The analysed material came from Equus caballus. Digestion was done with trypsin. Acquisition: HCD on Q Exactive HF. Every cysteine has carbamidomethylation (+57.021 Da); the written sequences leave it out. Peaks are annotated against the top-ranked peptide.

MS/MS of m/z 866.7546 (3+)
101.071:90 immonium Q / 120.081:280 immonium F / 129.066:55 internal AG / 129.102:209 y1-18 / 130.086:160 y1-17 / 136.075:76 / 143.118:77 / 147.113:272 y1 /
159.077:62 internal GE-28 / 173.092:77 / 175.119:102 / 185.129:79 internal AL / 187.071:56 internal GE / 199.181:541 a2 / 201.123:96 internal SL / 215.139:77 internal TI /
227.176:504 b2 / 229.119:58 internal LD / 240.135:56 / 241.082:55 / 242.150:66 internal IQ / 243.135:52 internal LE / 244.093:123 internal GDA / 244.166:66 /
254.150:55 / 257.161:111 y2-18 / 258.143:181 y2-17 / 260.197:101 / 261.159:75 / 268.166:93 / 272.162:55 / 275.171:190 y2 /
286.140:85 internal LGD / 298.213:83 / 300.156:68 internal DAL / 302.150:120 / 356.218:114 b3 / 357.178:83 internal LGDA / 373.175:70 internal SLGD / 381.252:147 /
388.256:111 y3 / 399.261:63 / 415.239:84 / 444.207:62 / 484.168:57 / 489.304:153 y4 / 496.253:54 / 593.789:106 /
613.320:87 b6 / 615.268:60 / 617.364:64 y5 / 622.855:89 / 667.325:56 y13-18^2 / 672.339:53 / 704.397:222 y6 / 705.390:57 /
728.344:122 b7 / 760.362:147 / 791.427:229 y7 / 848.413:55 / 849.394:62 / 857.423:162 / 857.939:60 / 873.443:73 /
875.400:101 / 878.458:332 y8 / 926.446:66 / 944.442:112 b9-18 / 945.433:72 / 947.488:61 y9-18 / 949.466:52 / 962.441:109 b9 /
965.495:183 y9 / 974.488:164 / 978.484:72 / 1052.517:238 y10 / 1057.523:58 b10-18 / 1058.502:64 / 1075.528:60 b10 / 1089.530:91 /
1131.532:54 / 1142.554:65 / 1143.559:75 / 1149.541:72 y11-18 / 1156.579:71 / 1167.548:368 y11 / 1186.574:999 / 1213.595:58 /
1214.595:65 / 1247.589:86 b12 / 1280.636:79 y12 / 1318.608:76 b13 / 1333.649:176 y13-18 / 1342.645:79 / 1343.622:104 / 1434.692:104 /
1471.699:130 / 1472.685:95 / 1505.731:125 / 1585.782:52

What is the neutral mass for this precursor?
2597.242 Da, where the mass equals 3 times (m/z − 1.00728).

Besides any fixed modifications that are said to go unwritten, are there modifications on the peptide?
No modifications to list.

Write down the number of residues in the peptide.
Number of residues: 25.

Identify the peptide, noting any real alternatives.
LLEAGEDFSLGDALDSSSSSQTIQK (99%)

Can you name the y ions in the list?
y1, y2, y3, y4, y5, y6, y7, y8, y9, y10, y11 and y12.

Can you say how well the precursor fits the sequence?
The calculated m/z equals 866.7521; accordingly, the error equals +2.9 ppm.